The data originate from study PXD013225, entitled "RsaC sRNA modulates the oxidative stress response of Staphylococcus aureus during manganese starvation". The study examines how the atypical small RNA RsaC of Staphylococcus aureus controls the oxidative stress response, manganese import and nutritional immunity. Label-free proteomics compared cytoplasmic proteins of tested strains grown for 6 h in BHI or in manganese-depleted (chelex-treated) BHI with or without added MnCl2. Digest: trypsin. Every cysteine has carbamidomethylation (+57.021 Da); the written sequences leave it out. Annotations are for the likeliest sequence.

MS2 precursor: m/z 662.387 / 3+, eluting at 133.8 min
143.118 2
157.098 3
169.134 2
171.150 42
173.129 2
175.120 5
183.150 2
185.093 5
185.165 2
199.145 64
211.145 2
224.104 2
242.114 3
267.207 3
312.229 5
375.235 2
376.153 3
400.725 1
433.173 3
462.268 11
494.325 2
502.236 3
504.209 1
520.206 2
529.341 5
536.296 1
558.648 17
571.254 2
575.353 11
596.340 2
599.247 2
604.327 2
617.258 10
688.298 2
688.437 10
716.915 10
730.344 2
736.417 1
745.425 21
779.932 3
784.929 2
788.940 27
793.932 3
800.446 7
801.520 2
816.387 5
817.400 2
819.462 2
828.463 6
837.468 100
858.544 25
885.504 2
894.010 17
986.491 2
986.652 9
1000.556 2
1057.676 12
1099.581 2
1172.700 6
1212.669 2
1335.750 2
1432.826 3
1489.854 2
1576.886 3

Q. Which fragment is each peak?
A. 175.12: y1 +R; 375.24: y3 +SI; 462.27: y4 +S; 575.35: y5 +I; 688.44: y6 +L; 801.52: y7 +L; 858.54: y8 +G; 1057.68: y10 +AK; 529.34: y10++; 1172.70: y11 +D; 1432.83: y13 +PY; 716.92: y13++; 1489.85: y14 +G; 745.43: y14++; 1576.89: y15 +S; 788.94: y15++; 837.47: y16++ +P; 558.65: y16+++; 894.01: y17++ +I; 596.34: y17+++; 199.15: b2 +VV; 312.23: b3 +I; 736.42: y14-H2O++; 779.93: y15-H2O++; 828.46: y16-H2O++; 885.50: y17-NH3++; 171.15: a2; 157.10: internal PS-CO; 183.15: internal IP-CO; 185.09: internal PS; 211.15: internal IP; 224.10: internal PSG-H2O; 242.11: internal PSG; 376.15: internal PYD; 433.17: internal GPYD; 617.26: internal PSGPYD

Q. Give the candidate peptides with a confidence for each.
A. VVIPSGPYDAKGLLISSIR, confident, 99%